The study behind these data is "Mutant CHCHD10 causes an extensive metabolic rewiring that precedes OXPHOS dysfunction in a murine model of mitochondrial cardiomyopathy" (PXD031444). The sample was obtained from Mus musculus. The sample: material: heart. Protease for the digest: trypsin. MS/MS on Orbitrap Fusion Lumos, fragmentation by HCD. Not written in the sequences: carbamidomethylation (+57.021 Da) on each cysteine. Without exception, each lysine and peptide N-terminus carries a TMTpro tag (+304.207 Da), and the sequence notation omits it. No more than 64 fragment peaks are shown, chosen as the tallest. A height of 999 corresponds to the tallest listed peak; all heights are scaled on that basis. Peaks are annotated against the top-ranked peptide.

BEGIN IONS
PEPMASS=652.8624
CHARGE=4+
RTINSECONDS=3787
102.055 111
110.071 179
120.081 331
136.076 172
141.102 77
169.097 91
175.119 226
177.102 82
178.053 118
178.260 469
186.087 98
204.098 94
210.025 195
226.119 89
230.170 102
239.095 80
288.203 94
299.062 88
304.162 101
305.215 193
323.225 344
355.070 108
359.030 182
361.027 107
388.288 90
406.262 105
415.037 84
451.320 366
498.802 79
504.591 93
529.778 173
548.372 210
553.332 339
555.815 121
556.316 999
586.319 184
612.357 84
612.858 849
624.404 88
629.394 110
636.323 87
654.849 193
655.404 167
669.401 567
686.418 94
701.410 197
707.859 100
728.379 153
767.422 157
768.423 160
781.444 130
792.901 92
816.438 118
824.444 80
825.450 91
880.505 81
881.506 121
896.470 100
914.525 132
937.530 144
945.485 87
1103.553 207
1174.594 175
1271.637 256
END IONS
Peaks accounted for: 102.06 = imm(E) | 110.07 = imm(H) | 136.08 = imm(Y) | 175.12 = y1 | 226.12 = int. PAG | 288.20 = y2 | 305.22 = whole tag | 498.80 = b4++ | 556.32 = b5++ | 612.86 = b6++ | 636.32 = y11++ | 669.40 = b7++ | 701.41 = y5 | 816.44 = y6 | 945.49 = y7 | 1103.55 = y9 | 1174.59 = y10 | 1271.64 = y11
Top candidate: SKGDDLLPAGTEDYIHIR
Estimated confidence: 99%
Theoretical neutral mass: 2607.4154 Da
Mass error: +2.0 ppm
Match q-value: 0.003
Source protein: Eukaryotic translation initiation factor 1 (Eif1, P48024)
Residues: 17-34
Protein's organism: Mus musculus
Precursor neutral mass: 2607.420 Da